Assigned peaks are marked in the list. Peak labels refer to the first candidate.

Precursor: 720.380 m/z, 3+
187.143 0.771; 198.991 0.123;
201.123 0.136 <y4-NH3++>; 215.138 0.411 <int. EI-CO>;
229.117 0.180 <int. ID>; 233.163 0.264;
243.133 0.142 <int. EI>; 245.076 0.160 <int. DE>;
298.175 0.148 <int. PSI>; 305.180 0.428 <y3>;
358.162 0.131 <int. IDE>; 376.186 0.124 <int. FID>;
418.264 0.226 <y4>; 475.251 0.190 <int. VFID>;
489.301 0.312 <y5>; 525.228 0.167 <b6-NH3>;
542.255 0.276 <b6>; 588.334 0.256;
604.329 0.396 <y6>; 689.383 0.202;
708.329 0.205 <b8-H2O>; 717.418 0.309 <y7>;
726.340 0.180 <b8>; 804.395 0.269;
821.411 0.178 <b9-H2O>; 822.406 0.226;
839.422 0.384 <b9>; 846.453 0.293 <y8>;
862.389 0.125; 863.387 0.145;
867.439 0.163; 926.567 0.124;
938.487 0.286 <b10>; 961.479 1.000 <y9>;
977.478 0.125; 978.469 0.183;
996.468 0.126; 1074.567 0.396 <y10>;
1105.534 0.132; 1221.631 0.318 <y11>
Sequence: VAGENAPSIVFIDEIDAIGTK
Match confidence: 99%
Molecular formula: C96H155N23O33 | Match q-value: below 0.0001 | Protein: 26S proteasome regulatory subunit 4 homolog (RPT2, P40327) | Precursor neutral mass: 2158.118 Da | Order taken from the database: V1-A6, P7-S8, G19-K21

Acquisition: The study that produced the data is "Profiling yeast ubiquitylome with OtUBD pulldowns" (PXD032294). Biological source: Saccharomyces cerevisiae. Experimental condition: material: whole cell lysate, affinity pulldown eluate; medium: YPD; time: mid-exponential phase. Digested with trypsin. Which instrument? Q Exactive.